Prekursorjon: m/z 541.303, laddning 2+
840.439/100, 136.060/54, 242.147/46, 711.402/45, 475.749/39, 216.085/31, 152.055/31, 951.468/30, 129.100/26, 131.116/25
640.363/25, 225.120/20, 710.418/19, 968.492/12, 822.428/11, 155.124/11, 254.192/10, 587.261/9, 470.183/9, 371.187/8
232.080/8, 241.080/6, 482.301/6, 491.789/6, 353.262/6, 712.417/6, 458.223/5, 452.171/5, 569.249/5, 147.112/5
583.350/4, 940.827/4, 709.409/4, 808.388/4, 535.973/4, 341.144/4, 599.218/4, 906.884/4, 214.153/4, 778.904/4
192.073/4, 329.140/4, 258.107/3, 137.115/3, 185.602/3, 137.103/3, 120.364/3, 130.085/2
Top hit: IQEAGTEVVK(+8)
How sure: firm
Modifications: a heavy SILAC label on K10 | Chemical formula: C40[13C]6H80N10[15N]2O17 | Matched intensity: 58% | Source protein: Malate dehydrogenase, mitochondrial (MDH2, P40926) | Location: 230-239 | Organism: Homo sapiens | Neutral mass: 1080.591 Da | Order not fixed by the main ion series: none
What each peak is: 137.12 -> y1-H2O, 155.12 -> y1, 214.15 -> a2, 225.12 -> b2-NH3, 242.15 -> b2, 254.19 -> y2, 258.11 -> internal QE, 329.14 -> internal QEA, 353.26 -> y3, 371.19 -> b3, 475.75 -> y9-H2O^2, 482.30 -> y4, 583.35 -> y5, 640.36 -> y6, 711.40 -> y7, 712.42 -> y7 isotope, 822.43 -> y8-H2O, 840.44 -> y8, 951.47 -> y9-NH3, 968.49 -> y9

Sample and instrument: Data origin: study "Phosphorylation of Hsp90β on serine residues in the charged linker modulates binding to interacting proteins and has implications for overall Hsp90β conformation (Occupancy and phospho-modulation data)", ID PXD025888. Species: Homo sapiens. Mass spectrometer: Orbitrap Fusion.